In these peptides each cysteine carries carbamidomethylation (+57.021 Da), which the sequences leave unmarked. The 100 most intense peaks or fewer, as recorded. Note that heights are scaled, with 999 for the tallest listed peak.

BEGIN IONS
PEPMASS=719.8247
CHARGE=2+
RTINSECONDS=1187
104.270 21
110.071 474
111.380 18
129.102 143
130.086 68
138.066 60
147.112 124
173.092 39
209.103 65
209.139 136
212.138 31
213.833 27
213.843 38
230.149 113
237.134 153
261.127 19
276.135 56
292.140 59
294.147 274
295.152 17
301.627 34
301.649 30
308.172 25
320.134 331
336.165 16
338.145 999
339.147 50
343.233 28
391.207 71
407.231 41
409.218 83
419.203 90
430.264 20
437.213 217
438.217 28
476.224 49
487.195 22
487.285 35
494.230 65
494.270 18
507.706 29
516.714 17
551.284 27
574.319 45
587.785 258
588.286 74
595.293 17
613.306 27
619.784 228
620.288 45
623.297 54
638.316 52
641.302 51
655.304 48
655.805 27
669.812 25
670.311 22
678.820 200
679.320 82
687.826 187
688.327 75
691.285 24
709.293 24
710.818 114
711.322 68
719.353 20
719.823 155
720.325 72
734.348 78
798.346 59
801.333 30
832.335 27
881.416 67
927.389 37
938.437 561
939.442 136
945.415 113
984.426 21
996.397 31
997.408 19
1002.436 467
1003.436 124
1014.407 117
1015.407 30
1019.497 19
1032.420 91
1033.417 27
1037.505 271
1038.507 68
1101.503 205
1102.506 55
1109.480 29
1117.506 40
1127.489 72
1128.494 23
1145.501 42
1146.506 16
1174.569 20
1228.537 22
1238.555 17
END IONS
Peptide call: EAHVGFCSGSIM[Oxidation]K (0.99)
PTMs: oxidation on M12
Molecular formula: C60H95N17O20S2
Monoisotopic mass: 1437.6381 Da
Explained intensity: 89%
Backbone bonds with an ion: 11 of 12
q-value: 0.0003
Observed mass: 1437.635 Da
Fragment assignments:
imm H: 110.071
y1-H2O: 129.102
y1-NH3: 130.086
y1: 147.112
a2: 173.092
int(AH): 209.103
int(HV-CO): 209.139
y2-CH4SO: 230.149
int(HV): 237.134
int(IM[Oxidation]): 261.127
y2-H2O: 276.135
y2: 294.147
y2 isotope: 295.152
int(AHV): 308.172
b3-H2O: 320.134
b3: 338.145
b3 isotope: 339.147
y3-CH4SO: 343.233
y3: 407.231
a4: 409.218
b4-H2O: 419.203
y4-CH4SO: 430.264
b4: 437.213
b4 isotope: 438.217
b5-H2O: 476.224
y5-CH4SO: 487.285
b5: 494.230
b10-H2O²⁺: 507.706
b10²⁺: 516.714
y5: 551.284
y6-CH4SO: 574.319
y11-CH4SO²⁺: 587.785
y11-CH4SO²⁺ isotope: 588.286
a6: 613.306
y11²⁺: 619.784
y11²⁺ isotope: 620.288
b6-H2O: 623.297
y6: 638.316
b6: 641.302
y12²⁺: 655.304
y12²⁺ isotope: 655.805
parent-CH4SO²⁺: 687.826
parent-CH4SO²⁺ isotope: 688.327
parent-H2O²⁺: 710.818
parent-H2O²⁺ isotope: 711.322
parent²⁺: 719.823
parent²⁺ isotope: 720.325
y7-CH4SO: 734.348
y7: 798.346
b7: 801.333
y8-CH4SO: 881.416
y9-CH4SO: 938.437
y9-CH4SO isotope: 939.442
y8: 945.415
y9-H2O: 984.426
y9: 1002.436
y9 isotope: 1003.436
b10-H2O: 1014.407
b10-H2O isotope: 1015.407
b10: 1032.420
b10 isotope: 1033.417
y10-CH4SO: 1037.505
y10-CH4SO isotope: 1038.507
y10: 1101.503
y10 isotope: 1102.506
a11: 1117.506
b11-H2O: 1127.489
b11-H2O isotope: 1128.494
b11: 1145.501
b11 isotope: 1146.506
y11-CH4SO: 1174.569
b12-CH4SO: 1228.537
y11: 1238.555

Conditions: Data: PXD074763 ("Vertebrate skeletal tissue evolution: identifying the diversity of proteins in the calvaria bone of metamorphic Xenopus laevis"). Sampled organism(s): Xenopus laevis. Recorded for this sample: material: calvaria bone (frontoparietal); time: stage NF60 (metamorphic tadpole). Digestion protease: trypsin. Note that the data were acquired on Q Exactive HF-X with HCD fragmentation.